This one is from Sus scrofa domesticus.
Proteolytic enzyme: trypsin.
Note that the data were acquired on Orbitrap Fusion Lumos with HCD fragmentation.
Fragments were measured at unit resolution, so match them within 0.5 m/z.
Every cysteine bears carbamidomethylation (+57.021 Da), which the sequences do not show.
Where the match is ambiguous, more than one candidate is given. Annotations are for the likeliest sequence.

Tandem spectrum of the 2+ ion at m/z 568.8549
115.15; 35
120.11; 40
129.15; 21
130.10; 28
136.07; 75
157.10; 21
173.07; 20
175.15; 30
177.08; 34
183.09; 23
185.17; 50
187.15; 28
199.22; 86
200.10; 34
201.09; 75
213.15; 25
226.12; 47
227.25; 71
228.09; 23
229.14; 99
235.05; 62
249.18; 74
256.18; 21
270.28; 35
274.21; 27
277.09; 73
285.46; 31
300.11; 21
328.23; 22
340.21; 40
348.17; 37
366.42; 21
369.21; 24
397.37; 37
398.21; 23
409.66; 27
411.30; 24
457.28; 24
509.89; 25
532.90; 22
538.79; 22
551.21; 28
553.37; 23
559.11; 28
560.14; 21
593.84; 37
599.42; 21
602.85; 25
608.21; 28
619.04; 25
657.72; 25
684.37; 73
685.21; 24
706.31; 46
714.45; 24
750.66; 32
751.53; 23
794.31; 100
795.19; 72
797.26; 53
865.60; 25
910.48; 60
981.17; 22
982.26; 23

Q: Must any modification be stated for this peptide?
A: Yes; a heavy SILAC label on R10.

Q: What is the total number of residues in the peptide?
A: Residue count: 10.

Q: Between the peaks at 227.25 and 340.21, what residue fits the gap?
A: Observed difference: 112.96. Matching residue: leucine or isoleucine (L/I). Residue mass: 113.08.

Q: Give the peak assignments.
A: y1 185.17; a2 199.22; b2 227.25; b3 340.21; y3-17 369.21; y4 457.28; y5-17 553.37; y6 684.37; y6 M+1 685.21; y7 797.26; y8 910.48

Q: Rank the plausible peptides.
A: LLLLNLASNR[+10.0083] - 99%

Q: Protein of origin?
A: Chondroadherin-like protein (CHADL, A0A287B8C4), residues 111 to 120 (shared; other genes: 1).

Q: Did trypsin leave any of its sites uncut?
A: No site was missed.